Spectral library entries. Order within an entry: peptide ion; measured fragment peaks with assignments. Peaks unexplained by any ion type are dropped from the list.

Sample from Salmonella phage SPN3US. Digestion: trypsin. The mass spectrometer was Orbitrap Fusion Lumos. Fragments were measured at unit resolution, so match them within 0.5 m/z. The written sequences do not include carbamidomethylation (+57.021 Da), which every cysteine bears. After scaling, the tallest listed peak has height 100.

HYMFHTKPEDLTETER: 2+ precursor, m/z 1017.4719
1318.68 = 12 y11
1217.60 = 12 y10
1089.47 = 77 y9
949.40 = 32 y15^2
945.56 = 22 b7
928.40 = 14 b7-NH3
863.55 = 12 y7
817.39 = 17 b6
802.06 = 13 y13^2
799.33 = 13 b6-H2O
749.35 = 38 y6 M+1
748.39 = 69 y6
717.36 = 12 b5 M+1
716.21 = 22 b5
688.25 = 25 a5
580.28 = 23 b4 M+1
579.30 = 51 b4
551.26 = 16 a4
545.44 = 13 y9^2
433.16 = 19 b3 M+1
432.15 = 52 b3
415.19 = 23 b3-H2O M+1
414.18 = 94 b3-H2O
405.28 = 26 y3
301.07 = 100 b2
273.11 = 70 a2
175.11 = 56 y1
Conf.: confident, 99%

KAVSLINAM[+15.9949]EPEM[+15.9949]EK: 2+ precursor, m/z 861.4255
1110.42 = 40 y9
1073.55 = 20 b10
996.30 = 23 y8
925.43 = 15 y7
852.31 = 16 precursor-H2O^2
797.49 = 83 b8
760.34 = 15 y6-H2O
726.58 = 17 b7
650.23 = 21 y5 M+1
649.22 = 100 y5
612.35 = 55 b6 or y10^2
584.38 = 25 a6
500.30 = 19 b5 M+1
499.36 = 59 b5
482.29 = 43 b5-NH3
481.30 = 23 b5-H2O
423.21 = 28 y3
386.24 = 21 b4
299.24 = 49 b3
281.26 = 33 b3-H2O
276.18 = 18 y2
258.16 = 38 y2-H2O
183.12 = 26 b2-NH3
147.12 = 30 y1
129.16 = 73 y1-H2O
Conf.: confident, 99%

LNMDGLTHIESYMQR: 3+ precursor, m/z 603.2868
1164.55 = 18 y9
1063.50 = 32 y8
926.46 = 55 y7
848.04 = 65 y14^2
814.36 = 10 y6 M+1
813.34 = 59 y6
791.03 = 100 y13^2
781.98 = 17 y13-H2O^2
725.49 = 72 y12^2
716.39 = 11 y12-H2O^2
684.33 = 31 y5
667.95 = 74 y11^2
658.97 = 11 y11-H2O^2
639.41 = 11 y10^2
582.94 = 43 y9^2
532.39 = 53 y8^2
531.24 = 7 b5
434.28 = 10 y3
303.34 = 8 y2
228.18 = 56 b2
175.25 = 19 y1
110.22 = 16 H immonium
104.16 = 8 M immonium
Conf.: confident, 99%

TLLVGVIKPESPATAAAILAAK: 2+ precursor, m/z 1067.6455
1310.71 = 74 y14
1292.77 = 24 y14-H2O
1050.59 = 24 b10
774.98 = 45 b16^2
739.47 = 28 b15^2
696.44 = 32 b7
583.41 = 81 b6
565.30 = 32 b6-H2O
555.34 = 29 a6
484.33 = 65 b5
466.38 = 56 b5-H2O
456.35 = 24 a5
427.36 = 32 b4
402.29 = 42 y4
399.32 = 24 a4
385.23 = 29 y4-NH3
328.28 = 82 b3
310.22 = 28 b3-H2O
289.15 = 42 y3
218.26 = 32 y2
215.15 = 65 b2
200.17 = 49 y2-H2O
197.25 = 27 b2-H2O
187.18 = 26 a2
147.15 = 32 y1
129.08 = 100 y1-H2O
Conf.: confident, 99%